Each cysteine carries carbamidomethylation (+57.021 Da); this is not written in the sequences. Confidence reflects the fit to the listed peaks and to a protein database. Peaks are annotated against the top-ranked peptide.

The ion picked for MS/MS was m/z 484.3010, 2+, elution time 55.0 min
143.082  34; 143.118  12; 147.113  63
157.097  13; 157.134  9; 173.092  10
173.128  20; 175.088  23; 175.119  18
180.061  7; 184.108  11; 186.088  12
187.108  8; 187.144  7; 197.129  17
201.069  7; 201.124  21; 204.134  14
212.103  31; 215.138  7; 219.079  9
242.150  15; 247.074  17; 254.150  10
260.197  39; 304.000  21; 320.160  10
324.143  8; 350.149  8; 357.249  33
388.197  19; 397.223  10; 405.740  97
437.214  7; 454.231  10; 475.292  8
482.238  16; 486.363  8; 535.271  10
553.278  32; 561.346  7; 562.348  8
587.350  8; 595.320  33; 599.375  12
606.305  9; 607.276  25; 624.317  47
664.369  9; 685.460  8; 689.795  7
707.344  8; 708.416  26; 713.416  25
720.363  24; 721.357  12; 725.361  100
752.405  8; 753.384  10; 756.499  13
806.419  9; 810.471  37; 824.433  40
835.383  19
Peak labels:
ion	m/z
y1	147.113
y2	260.197
y4	486.363
y6	685.460
y7	756.499
b2	212.103
b5	482.238
b6	595.320
a2	184.108
p-18^2	475.292
Top hit: QT[Dehydrated]AAQLILK (probable, 90%)
Modified residues: dehydration on T2 | Chemical formula: C44H78N12O12 | Error: +1.3 ppm | Share of listed intensity explained: 19% | Backbone bonds with an ion: 6 of 8 | Organism: Bos taurus

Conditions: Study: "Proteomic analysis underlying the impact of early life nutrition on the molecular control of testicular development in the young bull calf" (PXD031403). The sample derives from Bos taurus. The sample: material: testes parenchyma. Peptides were produced with trypsin as the protease. The fragmentation method was HCD, and the measurements were made on Q Exactive.